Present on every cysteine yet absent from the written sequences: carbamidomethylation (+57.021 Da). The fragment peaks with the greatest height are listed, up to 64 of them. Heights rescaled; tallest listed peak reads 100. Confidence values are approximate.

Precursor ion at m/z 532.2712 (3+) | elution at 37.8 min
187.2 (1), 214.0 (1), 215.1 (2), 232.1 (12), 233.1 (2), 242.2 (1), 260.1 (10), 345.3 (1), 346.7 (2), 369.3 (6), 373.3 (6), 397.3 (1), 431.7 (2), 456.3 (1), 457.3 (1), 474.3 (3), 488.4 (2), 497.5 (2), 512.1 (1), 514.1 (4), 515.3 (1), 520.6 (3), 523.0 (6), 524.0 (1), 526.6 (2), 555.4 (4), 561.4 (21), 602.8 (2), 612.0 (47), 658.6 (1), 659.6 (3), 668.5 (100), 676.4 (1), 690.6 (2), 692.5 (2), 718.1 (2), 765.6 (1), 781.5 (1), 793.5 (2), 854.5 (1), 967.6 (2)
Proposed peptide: CVITGATVTHGEPPR - confident, 99%
Modified residues: only the fixed ones | Chemical formula: C67H111N21O22S | Calculated mass: 1593.7933 Da | Precursor error: -1.0 ppm
Ions assigned: 369.3 [y3]; 555.4 [y5]; 793.5 [y7]; 497.5 [y9++]; 561.4 [y11++]; 612.0 [y12++]; 668.5 [y13++]; 718.1 [y14++]; 260.1 [b2]; 373.3 [b3]; 474.3 [b4]; 659.6 [y13-H2O++]; 232.1 [a2]

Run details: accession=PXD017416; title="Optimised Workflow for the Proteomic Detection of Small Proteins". The sample derives from Bacillus subtilis subsp. subtilis str. 168. Sample details: strain: 168 trp+; material: cells; extract: trypsin digest; method: LTQ Orbitrap Elite, CID. Enzymatic digestion was performed using trypsin. Fragmentation by CID. The fragment scans are low resolution (about ±0.5 m/z).